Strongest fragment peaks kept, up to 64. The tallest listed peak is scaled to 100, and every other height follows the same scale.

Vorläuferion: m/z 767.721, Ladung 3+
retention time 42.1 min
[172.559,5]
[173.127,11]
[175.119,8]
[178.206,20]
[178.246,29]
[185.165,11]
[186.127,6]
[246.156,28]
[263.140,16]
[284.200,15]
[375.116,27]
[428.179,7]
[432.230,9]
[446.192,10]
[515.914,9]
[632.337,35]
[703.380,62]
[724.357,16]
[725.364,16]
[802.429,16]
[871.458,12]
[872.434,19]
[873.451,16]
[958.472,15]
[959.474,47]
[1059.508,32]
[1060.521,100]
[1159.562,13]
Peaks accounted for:
y1 +R	175.119
y2 +A	246.156
y7	725.364
y9 +YA	959.474
y10 +T	1060.521
y11 +V	1159.562
internal-LGI	284.200
Suggested sequence: GLGIQWIGWMVTYASDAAIAR with a sodium ion in place of a proton (+21.982 Da) (unlocalised), 0.40
Precursor neutral mass: 2300.141 Da

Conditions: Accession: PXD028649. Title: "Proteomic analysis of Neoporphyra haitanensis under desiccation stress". The material is from Pyropia haitanensis. Conditions of this sample: material: thalli; treatment: desiccation to 5% relative water content. Proteolysis was carried out with trypsin. How were the spectra acquired? On Orbitrap Fusion Lumos, using HCD.